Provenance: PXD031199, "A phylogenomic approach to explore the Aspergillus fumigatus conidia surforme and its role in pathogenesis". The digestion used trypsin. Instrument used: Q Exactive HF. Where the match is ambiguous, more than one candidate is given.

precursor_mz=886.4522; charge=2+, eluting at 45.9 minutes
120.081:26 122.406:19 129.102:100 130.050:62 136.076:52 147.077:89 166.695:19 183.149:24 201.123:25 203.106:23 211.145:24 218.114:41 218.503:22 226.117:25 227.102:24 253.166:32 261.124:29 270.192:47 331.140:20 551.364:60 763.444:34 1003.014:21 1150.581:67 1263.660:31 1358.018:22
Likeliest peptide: LRPLAPDQSGDIQYAQ [probable]
Modified residues: none | Intensity explained: 60% | Neutral mass: 1770.890 Da
Peak labels:
y1 147.077
b11 1150.581
y1-NH3 130.050
b5 551.364
Imm-Y 136.076
b2 270.192
y2 218.114
b7 763.444
b2-NH3 253.166
b12 1263.660
internal-PL 211.145
internal-PL-CO 183.149